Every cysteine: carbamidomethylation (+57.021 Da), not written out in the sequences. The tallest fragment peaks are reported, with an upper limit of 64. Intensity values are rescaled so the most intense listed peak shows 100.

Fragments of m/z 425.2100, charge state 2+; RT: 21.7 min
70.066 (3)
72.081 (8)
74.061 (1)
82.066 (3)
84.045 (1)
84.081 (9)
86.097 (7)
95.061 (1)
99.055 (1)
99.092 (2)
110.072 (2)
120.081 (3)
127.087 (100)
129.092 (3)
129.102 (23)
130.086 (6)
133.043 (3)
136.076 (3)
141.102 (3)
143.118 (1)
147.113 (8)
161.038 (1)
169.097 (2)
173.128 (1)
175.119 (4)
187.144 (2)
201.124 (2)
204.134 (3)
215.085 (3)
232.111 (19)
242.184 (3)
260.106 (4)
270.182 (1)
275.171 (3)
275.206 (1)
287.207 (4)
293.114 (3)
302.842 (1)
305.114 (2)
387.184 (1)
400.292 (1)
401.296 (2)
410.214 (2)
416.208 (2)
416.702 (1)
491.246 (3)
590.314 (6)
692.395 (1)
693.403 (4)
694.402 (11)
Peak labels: 72.08 immonium V | 84.05 immonium E-H2O | 84.08 immonium K-NH3 | 129.10 y1-H2O | 130.09 y1-NH3 | 133.04 a1 | 147.11 y1 | 204.13 y2 | 232.11 a2 | 260.11 b2 | 275.17 y3 | 387.18 y4-NH3 | 416.21 precursor-H2O²⁺ | 416.70 precursor-NH3²⁺ | 491.25 y5 | 590.31 y6
Leading candidate: CVVSEAGK
Estimated confidence: very high
Runners-up: none found
PTMs: only the fixed ones
Monoisotopic mass: 848.4062 Da
Error: -0.9 ppm
Matched intensity: 35%
Backbone bonds with an ion: 5 of 7
Protein match: Protein phosphatase 1G (Ppm1g, Q61074)
Position in protein: 348-355
Taxon: Mus musculus
Precursor neutral mass: 848.405 Da
Stretches of unproven order: C1-V2, S4-E5

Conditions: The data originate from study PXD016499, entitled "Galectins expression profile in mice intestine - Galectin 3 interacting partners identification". Species of origin: Mus musculus. Proteins were subjected to digestion with trypsin. The fragments were produced by HCD.